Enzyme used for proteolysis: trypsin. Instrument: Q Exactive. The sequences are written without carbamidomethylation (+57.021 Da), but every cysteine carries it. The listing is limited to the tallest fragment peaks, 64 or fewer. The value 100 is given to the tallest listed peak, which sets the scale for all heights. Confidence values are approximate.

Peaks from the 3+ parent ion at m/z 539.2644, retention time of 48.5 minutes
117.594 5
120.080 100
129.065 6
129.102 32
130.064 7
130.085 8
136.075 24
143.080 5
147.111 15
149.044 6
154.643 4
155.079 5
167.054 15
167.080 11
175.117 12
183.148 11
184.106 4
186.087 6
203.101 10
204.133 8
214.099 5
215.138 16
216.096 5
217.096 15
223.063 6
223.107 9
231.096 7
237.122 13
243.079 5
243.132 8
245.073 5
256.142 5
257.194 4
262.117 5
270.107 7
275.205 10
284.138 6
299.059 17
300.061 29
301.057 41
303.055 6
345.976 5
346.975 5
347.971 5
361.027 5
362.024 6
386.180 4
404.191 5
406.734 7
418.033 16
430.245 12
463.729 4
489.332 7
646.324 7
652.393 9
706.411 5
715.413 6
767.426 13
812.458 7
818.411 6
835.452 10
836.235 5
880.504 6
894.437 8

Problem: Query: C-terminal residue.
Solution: Lysine, written K.

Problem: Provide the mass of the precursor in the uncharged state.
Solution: Evaluating 3 × (m/z − 1.00728) gives 1614.771 Da.

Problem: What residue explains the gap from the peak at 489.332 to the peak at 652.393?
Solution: The spacing of 163.061 matches tyrosine (Y), whose residue mass is 163.063.

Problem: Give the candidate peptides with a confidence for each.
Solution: FNTEDEIDYTIKK
How sure: high, 99%

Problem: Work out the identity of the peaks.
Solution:
| m/z | ion |
|---|---|
| 120.08 | imm(F) |
| 129.10 | y1-18 |
| 136.08 | imm(Y) |
| 147.11 | y1 |
| 767.43 | y6 |
| 275.21 | y2 |
| 652.39 | y5 |
| 130.09 | y1-17 |
| 489.33 | y4 |
| 880.50 | y7 |
| 262.12 | b2 |
| 257.19 | y2-18 |

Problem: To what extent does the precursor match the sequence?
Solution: Calculation gives m/z 539.2665, hence an error of -3.9 ppm.

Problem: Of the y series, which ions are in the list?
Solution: y1, y2, y4, y5, y6 and y7.